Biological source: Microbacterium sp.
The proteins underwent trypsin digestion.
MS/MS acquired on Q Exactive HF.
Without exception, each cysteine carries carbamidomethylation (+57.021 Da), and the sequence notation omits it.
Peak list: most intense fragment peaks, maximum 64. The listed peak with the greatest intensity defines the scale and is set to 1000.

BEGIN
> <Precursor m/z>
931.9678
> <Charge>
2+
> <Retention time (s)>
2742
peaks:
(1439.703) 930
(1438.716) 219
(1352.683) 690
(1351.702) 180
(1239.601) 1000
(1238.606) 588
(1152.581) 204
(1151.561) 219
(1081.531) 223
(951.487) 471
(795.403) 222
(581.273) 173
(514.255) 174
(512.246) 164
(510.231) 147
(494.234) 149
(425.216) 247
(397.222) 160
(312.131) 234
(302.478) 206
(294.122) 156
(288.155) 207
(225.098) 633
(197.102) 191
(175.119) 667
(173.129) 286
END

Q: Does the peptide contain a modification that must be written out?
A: No.

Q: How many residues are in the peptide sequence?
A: The peptide has 18 residues.

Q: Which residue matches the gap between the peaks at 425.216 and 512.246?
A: The gap equals 87.030 and corresponds to serine (S), which has a residue mass of 87.032.

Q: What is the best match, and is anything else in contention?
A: TVSHSLSAEGVTLAYGDR - very high

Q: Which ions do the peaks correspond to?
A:
y1	175.12
y4	510.23
y5	581.27
y7	795.40
y9	951.49
y11	1151.56
y12	1238.61
y13	1351.70
y14	1438.72
b3	288.16
b4	425.22
b5	512.25
b5-H2O	494.23
a2	173.13
a4	397.22
internal SH-CO	197.10
internal SH	225.10
internal SHS-H2O	294.12
internal SHS	312.13

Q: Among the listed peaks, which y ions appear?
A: y1, y4, y5, y7, y9, y11, y12, y13 and y14.

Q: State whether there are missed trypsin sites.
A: The peptide contains none.

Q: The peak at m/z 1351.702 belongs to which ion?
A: The signal at m/z 1351.702 corresponds to y13, namely the last 13 residues (LSAEGVTLAYGDR), charge 1+.

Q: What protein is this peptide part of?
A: ABC transporter ATP-binding protein (NMQ05_01610, A0ACD4B6V6, Microbacterium maritypicum), residues 2 to 19 (not unique: other genes encoding it, 1).